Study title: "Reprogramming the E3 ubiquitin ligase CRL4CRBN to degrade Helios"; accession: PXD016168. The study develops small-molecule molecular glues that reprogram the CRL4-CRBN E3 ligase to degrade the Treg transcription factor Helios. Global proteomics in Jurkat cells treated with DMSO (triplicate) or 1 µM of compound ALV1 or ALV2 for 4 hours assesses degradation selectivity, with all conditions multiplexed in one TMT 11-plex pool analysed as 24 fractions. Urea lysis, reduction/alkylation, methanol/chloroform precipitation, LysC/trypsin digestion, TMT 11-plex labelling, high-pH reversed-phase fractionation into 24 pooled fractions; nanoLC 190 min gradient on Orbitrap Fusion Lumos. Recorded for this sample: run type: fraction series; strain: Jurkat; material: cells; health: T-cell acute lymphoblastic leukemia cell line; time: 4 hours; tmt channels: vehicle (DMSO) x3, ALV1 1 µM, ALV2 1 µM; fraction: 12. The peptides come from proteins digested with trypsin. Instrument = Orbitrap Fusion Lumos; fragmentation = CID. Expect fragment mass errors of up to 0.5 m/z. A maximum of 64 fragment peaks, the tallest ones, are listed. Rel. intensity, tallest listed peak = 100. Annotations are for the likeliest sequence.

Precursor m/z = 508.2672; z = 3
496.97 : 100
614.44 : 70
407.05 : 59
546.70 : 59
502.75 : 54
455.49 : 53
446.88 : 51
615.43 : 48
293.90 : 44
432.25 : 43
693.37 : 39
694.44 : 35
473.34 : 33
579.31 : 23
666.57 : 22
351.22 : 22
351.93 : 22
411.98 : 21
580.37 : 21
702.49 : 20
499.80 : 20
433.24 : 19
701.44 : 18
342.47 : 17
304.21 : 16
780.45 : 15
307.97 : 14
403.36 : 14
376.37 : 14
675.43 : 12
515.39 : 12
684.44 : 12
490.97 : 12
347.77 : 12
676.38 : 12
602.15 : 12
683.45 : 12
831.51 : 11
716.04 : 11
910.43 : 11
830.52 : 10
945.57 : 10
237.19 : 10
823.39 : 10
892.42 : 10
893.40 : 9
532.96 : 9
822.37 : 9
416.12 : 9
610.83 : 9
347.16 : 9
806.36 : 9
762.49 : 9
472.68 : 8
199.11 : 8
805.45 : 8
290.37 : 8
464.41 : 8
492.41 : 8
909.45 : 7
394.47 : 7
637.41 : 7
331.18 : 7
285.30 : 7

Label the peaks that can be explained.
mz,ion
304.21,y2
432.25,y3
579.31,y4
290.37,y4 2+
693.37,y5
347.16,y5 2+
822.37,y6
411.98,y6 2+
909.45,y7
455.49,y7 2+
515.39,b2
614.44,b3
701.44,b4
830.52,b5
546.70,b7 2+
805.45,y6-NH3
892.42,y7-NH3
683.45,b4-H2O
407.05,b5-H2O 2+

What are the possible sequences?
(tmt)-VWVSENFQER
Conf.: 99%

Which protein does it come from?
Transformation/transcription domain-associated protein (TRRAP, Q9Y4A5), residues 1670 to 1679.

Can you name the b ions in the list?
b2, b3, b4, b5 and b7.